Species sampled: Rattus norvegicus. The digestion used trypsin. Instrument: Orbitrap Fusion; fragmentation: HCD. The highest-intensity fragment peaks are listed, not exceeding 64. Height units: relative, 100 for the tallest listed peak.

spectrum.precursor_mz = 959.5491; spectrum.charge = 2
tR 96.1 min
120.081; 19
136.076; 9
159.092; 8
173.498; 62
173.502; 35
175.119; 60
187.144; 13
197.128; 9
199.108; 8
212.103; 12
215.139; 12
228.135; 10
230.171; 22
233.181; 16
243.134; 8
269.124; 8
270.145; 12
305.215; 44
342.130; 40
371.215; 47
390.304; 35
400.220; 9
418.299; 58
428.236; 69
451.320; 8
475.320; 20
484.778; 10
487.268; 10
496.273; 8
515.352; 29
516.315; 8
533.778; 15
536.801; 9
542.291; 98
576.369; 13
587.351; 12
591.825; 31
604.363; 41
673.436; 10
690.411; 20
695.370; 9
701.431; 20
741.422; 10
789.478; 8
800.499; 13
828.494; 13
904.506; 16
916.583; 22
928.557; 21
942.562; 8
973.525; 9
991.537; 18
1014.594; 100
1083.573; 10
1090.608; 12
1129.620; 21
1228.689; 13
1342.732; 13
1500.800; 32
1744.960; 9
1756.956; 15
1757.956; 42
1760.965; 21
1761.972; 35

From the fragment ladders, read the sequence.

A precursor at m/z 959.5491 with charge 2+ means a neutral mass of 1917.084 Da.

y ions in order from the C-terminus, measured from water plus a proton (19.018):
y1 175.119: +156.101 = R
y(n) 516.315: +341.196 = a gap of unknown composition
y(n) 587.351: +71.036 = A
y(n) 828.494: +241.143 = a gap that fits L/I + Q (order open)
y(n) 1014.594: +186.100 = a gap that fits S + V (order open)
y(n) 1129.620: +115.026 = D
y(n) 1228.689: +99.069 = V
y(n) 1342.732: +114.043 = N
y(n) 1500.800: +158.068 = a gap that fits A + S, or G + T (order open)
Step from the last y ion to MH+: 417.29 = L/I with the terminal +304.21

Starting from a proton (1.007), the b series reads from the N-terminus:
b1 418.299: +417.292 = L/I with the terminal +304.21
b2 475.320: +57.021 = G
b3 576.369: +101.049 = T
b4 690.411: +114.042 = N
b5 789.478: +99.067 = V
b6 904.506: +115.028 = D
b7 991.537: +87.031 = S
b8 1090.608: +99.071 = V

These steps get as far as [TMTpro]-LGTNVDSV[241.143]A[341.196]R, leaving the gaps open. Read L as L or I.

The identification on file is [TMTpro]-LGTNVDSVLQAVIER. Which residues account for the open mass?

241.143 Da is LQ, whose residues add up to 241.143.
341.196 Da is VIE, whose residues add up to 341.195.
Total: 1917.086 Da calculated, 1917.084 Da from the precursor.

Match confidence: near certain, 99%
Peak annotations:
y1: 175.119
y4: 516.315
y5: 587.351
y7: 828.494
y9: 1014.594
y10: 1129.620
y11: 1228.689
y12: 1342.732
y14: 1500.800
b1: 418.299
b2: 475.320
b3: 576.369
b4: 690.411
b5: 789.478
b6: 904.506
b7: 991.537
b8: 1090.608
y3-NH3: 400.220
b7-H2O: 973.525
a1: 390.304
intact tag: 305.215